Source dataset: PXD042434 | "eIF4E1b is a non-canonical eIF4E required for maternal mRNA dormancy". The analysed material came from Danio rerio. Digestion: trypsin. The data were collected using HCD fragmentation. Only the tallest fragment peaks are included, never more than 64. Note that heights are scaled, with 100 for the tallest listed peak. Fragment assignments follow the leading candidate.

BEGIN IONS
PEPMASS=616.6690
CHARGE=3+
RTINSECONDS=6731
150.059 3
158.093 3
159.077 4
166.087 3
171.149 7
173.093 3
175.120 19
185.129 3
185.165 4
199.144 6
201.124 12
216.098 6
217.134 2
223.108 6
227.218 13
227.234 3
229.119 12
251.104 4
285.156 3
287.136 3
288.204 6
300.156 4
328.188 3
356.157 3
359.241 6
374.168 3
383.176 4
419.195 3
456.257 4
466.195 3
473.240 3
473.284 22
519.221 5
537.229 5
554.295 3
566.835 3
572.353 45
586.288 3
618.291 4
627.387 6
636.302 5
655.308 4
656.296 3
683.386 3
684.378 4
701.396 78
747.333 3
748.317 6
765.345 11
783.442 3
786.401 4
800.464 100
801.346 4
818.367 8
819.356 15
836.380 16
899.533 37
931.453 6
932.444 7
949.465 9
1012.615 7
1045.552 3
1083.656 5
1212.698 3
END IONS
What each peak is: 175.120 -> y1; 288.204 -> y2; 359.241 -> y3; 473.284 -> y4; 572.353 -> y5; 701.396 -> y6; 800.464 -> y7; 899.533 -> y8; 1012.615 -> y9; 1083.656 -> y10; 1212.698 -> y11; 251.104 -> b2; 466.195 -> b4; 537.229 -> b5; 636.302 -> b6; 765.345 -> b7; 836.380 -> b8; 949.465 -> b9; 158.093 -> y1-NH3; 456.257 -> y4-NH3; 683.386 -> y6-H2O; 783.442 -> y7-NH3; 519.221 -> b5-H2O; 618.291 -> b6-H2O; 747.333 -> b7-H2O; 748.317 -> b7-NH3; 818.367 -> b8-H2O; 819.356 -> b8-NH3; 931.453 -> b9-H2O; 932.444 -> b9-NH3; 223.108 -> a2; 171.149 -> int. VV-CO; 173.093 -> int. TA; 185.129 -> int. AL; 199.144 -> int. VV; 201.124 -> int. VE-CO; 216.098 -> int. NT; 229.119 -> int. VE; 285.156 -> int. VNA; 287.136 -> int. NTA; 300.156 -> int. AVE; 328.188 -> int. VVE; 374.168 -> int. SNTA
Proposed peptide: YSNTAVEALVVEVNAIR (confidence 0.99)
Precursor error: +3.4 ppm
Share of listed intensity explained: 87%
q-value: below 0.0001
Precursor neutral mass: 1846.985 Da